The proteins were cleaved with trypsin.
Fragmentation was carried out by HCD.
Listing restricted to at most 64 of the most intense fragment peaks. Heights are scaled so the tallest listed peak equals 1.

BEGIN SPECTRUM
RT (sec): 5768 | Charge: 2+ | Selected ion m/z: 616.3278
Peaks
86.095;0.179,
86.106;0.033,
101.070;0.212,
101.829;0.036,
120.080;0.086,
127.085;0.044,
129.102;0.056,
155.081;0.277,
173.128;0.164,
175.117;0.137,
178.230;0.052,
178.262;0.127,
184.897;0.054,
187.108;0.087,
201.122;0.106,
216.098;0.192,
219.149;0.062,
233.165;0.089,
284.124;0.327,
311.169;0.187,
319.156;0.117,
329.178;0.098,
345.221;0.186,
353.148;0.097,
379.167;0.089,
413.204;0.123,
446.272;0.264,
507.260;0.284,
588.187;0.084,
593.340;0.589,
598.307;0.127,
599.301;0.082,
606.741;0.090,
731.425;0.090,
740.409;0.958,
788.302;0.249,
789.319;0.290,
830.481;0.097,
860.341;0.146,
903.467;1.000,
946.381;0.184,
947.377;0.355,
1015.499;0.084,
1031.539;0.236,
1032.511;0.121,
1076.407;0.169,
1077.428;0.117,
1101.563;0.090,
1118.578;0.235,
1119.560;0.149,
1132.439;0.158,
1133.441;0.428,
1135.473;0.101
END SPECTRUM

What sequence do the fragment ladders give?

The neutral mass calculated from the precursor m/z 616.3278 and charge 2+ is 1230.641 Da.

y series, read from the C-terminus, beginning at water plus a proton (19.018):
y1 175.117: +156.099 = R
y3 345.221: +170.104 = perhaps A + V, or G + L/I (order unknown)
y4 446.272: +101.051 = T
y5 593.340: +147.068 = F
y6 740.409: +147.069 = F
y7 903.467: +163.058 = Y
y8 1031.539: +128.072 = Q
y9 1118.578: +87.039 = S
What is left from the last y ion to MH+: 113.07 = L/I

From a start of one proton (1.007), the b ions read from the N-terminal end:
b2 201.122: +200.115 = perhaps L/I + S, or T + V (order unknown)
b3 329.178: +128.056 = Q

That gives LSQYFFT{170.104}R; these steps do not settle the rest. Mass does not tell L from I, so L stands for either.

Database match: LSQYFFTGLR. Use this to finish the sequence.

170.104: GL, 170.106 by calculation
Total: 1230.640 Da calculated, 1230.641 Da from the precursor.

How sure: firm
Fragment annotation: 86.095 immonium L/I; 101.070 immonium Q; 120.080 immonium F; 173.128 a2; 175.117 y1; 201.122 b2; 216.098 int(SQ); 311.169 b3-H2O; 329.178 b3; 345.221 y3; 446.272 y4; 507.260 y8-H2O 2+; 593.340 y5; 740.409 y6; 903.467 y7; 1031.539 y8; 1118.578 y9